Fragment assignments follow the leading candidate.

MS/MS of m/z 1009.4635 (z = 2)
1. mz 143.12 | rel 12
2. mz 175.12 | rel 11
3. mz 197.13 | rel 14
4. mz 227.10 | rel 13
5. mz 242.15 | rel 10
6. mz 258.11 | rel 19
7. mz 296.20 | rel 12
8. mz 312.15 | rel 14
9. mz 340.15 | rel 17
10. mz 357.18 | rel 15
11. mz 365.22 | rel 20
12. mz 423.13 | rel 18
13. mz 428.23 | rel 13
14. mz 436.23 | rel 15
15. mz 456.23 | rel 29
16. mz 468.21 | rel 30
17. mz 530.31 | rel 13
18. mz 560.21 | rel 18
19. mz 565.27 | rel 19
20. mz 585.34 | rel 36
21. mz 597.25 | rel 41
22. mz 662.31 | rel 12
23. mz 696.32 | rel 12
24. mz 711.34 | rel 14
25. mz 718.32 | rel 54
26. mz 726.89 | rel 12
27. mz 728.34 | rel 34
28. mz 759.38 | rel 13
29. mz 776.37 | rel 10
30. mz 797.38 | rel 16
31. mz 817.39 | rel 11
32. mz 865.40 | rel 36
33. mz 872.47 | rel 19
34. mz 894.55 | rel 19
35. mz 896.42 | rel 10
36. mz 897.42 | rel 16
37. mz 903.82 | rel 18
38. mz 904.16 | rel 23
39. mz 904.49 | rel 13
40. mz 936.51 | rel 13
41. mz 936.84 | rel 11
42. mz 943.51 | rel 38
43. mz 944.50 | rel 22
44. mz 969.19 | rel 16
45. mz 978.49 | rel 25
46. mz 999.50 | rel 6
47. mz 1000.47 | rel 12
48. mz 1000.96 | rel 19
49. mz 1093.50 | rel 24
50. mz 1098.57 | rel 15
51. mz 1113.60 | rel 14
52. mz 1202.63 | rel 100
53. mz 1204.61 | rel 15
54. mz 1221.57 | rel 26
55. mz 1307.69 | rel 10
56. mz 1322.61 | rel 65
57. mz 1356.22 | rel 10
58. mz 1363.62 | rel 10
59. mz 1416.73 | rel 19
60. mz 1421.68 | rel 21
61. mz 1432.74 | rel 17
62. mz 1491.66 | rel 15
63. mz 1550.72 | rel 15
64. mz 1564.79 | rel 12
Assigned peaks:
- y1, 175.12
- y3, 436.23
- y4, 565.27
- y5, 728.34
- y6, 865.40
- y7, 978.49
- y8, 1093.50
- y9, 1221.57
- y10, 1322.61
- y11, 1421.68
- y11 2+, 711.34
- y12, 1550.72
- b3, 340.15
- b4, 468.21
- b5, 597.25
- b6, 696.32
- b12-H2O 2+, 718.32
- a3, 312.15
- prec-H2O 2+, 1000.47
- prec-NH3 2+, 1000.96
- internal LQ, 242.15
- internal QE, 258.11
- internal DLQ, 357.18
First choice: (pyro)-QDLQEVTQDLHYENFR (prob. 99%)
Modifications: cyclisation to pyroglutamate on the N-terminus; Formula: C88H128N24O31; Calculated mass: 2016.9177 Da; Precursor error: -2.6 ppm; Species: Homo sapiens; Neutral mass: 2016.912 Da

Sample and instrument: The analysed material came from Homo sapiens. Sample conditions: strain: NB4; material: cells; medium: RPMI-1640; method: label-free nanoLC-MS/MS, Q Exactive, Top10 HCD. The data were collected using HCD fragmentation.